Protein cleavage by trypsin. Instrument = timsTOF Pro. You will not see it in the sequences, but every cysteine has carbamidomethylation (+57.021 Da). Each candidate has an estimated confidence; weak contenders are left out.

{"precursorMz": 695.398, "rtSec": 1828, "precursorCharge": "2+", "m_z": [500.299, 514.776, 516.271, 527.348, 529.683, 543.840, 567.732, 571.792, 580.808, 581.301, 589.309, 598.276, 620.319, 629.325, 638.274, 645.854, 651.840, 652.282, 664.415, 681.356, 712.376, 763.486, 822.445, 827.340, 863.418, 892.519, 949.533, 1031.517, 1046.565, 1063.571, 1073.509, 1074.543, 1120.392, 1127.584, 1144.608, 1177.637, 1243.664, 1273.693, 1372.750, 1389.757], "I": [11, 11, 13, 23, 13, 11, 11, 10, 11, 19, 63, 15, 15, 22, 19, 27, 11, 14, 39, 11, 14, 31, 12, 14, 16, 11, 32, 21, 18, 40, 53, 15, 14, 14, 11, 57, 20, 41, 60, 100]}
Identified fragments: 527.348 -> y5 | 580.808 -> y11-NH3++ | 589.309 -> y11++ | 645.854 -> y12++ | 664.415 -> y6 | 763.486 -> y7 | 863.418 -> b8 | 892.519 -> y8 | 949.533 -> y9 | 1046.565 -> y10-NH3 | 1063.571 -> y10 | 1127.584 -> b11-NH3 | 1144.608 -> b11 | 1177.637 -> y11 | 1243.664 -> b12 | 1273.693 -> y12-NH3
Ranked matches:
  VLNNGEVHPLAVK	99%
Modifications: none
Share of listed intensity explained: 47%
Backbone bonds with an ion: 10 of 12
Neutral mass: 1388.781 Da